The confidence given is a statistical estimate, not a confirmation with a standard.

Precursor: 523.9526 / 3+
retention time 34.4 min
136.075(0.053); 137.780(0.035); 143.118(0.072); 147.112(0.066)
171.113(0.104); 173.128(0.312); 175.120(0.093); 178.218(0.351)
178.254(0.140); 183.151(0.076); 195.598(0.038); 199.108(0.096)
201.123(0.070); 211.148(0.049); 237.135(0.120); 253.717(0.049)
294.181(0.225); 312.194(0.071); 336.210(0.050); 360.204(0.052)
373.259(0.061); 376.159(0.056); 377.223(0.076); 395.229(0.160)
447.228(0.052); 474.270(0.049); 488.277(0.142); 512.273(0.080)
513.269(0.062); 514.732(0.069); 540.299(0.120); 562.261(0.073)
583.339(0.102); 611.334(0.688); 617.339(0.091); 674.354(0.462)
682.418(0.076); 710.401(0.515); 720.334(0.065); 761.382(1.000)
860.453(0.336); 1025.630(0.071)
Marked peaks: 143.118 -> int(AV-CO) | 171.113 -> int(AV) | 175.120 -> y1 | 237.135 -> b2 | 336.210 -> b3 | 373.259 -> y3 | 488.277 -> y4 | 540.299 -> b5 | 583.339 -> a6 | 611.334 -> b6 | 617.339 -> y5 | 674.354 -> y6 | 710.401 -> b7 | 761.382 -> y7 | 860.453 -> y8
Peptide: HVVFGAVVSGEDVVR
ID confidence: almost certain
Other candidates: -
Modified residues: none; Elemental formula: C70H112N20O21; Intensity explained: 61%; Bonds covered: 11 of 14; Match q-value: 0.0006; Source protein: Uncharacterized protein (I4F81_003251, A0ACC3BRW9); Location: 158-172; Precursor neutral mass: 1568.836 Da

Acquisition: Organism: Pyropia haitanensis. Proteolysis: trypsin. Fragmentation was carried out by HCD, with Orbitrap Fusion Lumos as the instrument.